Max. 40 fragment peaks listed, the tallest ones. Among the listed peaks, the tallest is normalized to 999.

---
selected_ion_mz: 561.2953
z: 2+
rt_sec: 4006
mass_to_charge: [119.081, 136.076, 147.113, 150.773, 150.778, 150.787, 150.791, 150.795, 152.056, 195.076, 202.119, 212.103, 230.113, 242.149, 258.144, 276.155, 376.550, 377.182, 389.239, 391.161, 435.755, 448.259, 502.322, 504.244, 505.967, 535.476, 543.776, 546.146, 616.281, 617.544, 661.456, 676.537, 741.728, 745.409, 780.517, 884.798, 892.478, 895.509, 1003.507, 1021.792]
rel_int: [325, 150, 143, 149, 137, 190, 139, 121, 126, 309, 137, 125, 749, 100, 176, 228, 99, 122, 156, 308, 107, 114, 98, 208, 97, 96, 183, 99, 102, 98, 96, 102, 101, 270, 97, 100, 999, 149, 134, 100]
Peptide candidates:
#1 TQFDQIIEK [near certain]
Modified residues: none; Molecular formula: C50H80N12O17; Theoretical neutral mass: 1120.5764 Da; Mass error: -0.3 ppm; Matched intensity: 54%; Bonds covered: 6 of 8; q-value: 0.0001; Source protein: pullulanase (CHLRE_11g476650v5, A0A2K3D8D2); Location: 873-881; Observed mass: 1120.576 Da; Residues whose order the peaks leave open: T1-Q2, D4-Q5
Peak assignments: 147.113 is y1, 202.119 is a2, 212.103 is b2-H2O, 230.113 is b2, 242.149 is internal QI, 258.144 is y2-H2O, 276.155 is y2, 377.182 is b3, 389.239 is y3, 391.161 is internal QFD, 502.322 is y4, 504.244 is internal FDQI, 745.409 is y6, 892.478 is y7, 1003.507 is y8-NH3

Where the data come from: The sample was sourced from Chlamydomonas reinhardtii. The digest was prepared with trypsin. MS used: Orbitrap Fusion.